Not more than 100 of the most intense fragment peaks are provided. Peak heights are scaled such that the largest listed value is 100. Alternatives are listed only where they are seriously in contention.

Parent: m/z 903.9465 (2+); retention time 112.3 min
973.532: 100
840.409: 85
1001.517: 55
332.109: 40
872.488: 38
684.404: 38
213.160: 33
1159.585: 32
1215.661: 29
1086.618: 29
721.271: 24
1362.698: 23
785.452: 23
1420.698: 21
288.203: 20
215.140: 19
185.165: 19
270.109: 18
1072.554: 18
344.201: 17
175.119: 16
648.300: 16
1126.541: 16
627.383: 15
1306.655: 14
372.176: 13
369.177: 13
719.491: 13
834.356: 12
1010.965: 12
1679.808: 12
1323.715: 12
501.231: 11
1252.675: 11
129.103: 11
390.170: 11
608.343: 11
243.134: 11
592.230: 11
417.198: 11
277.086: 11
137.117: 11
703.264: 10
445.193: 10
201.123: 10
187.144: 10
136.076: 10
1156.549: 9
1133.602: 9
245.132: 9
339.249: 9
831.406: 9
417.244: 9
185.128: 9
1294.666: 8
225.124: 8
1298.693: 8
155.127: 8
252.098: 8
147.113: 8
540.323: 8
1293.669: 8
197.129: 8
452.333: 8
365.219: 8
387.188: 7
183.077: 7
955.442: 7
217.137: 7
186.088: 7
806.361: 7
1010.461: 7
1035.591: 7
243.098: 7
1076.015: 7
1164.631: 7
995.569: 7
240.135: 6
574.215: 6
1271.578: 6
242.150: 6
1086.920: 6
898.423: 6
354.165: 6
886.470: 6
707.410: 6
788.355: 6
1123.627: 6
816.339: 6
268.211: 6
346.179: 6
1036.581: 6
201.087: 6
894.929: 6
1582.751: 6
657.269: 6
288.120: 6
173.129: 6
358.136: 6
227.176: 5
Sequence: TDDIM[Oxidation]EITSTGPLEIR
Est. probability: 99%
Mods: oxidation on M5 | Elemental formula: C75H127N19O30S | Error: +3.7 ppm | Bond coverage: 12 of 15 | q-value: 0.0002 | Protein: Guanine nucleotide-binding protein-like 3 homolog (Ns1, Q8MT06) | Position in protein: 462-477 | Organism: Drosophila melanogaster | Precursor neutral mass: 1805.878 Da | Stretches of unproven order: T1-D3, P12-L13
Labelled peaks:
175.119 y1
288.203 y2
332.109 b3
390.170 int. IM[Oxidation]E
417.198 a4
417.244 y3
445.193 b4
574.215 b5-H2O
592.230 b5
627.383 y5
657.269 b6-CH4SO
684.404 y6
703.264 b6-H2O
721.271 b6
785.452 y7
806.361 a7
816.339 b7-H2O
834.356 b7
872.488 y8
973.532 y9
1086.618 y10
1215.661 y11
1298.693 y12-CH4SO
1362.698 y12

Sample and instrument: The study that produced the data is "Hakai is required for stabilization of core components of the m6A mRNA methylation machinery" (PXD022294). Sample species: Drosophila melanogaster. Conditions of this sample: strain: S2R+; material: cells; silac mix: Hakai knockdown (heavy) vs lacZ control knockdown (light), forward. Peptides were produced with trypsin as the protease. Fragmentation: HCD; instrument: Q Exactive Plus.